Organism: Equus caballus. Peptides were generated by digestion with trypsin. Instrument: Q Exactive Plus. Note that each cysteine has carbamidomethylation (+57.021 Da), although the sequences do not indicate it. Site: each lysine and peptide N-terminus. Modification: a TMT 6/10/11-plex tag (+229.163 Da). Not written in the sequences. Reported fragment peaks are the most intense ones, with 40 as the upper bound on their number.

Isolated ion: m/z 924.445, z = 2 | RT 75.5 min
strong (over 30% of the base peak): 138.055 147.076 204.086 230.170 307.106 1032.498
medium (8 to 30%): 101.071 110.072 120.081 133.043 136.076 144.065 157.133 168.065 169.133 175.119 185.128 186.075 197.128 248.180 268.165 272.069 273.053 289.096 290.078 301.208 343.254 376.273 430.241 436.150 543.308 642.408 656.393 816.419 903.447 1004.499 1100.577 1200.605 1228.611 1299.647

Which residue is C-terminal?
Q, that is, glutamine.

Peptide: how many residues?
Its length is 15 residues.

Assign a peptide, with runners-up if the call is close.
AGGQLCSEPVAIECQ - confident, 99%

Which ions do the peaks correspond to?
mz,ion
147.076,y1
307.106,y2
436.150,y3
301.208,b1
543.308,b4
656.393,b5
816.419,b6
903.447,b7
1032.498,b8
1228.611,b10
1299.647,b11
289.096,y2-H2O
290.078,y2-NH3
1004.499,a8
268.165,int. PVA
101.071,imm Q
133.043,imm C(cam)
230.170,whole tag

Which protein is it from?
Mucin 5AC, oligomeric mucus/gel-forming (A0A9L0SP35), residues 477 to 491.

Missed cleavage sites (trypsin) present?
Count: 0.

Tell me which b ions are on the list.
b1, b4, b5, b6, b7, b8, b10 and b11.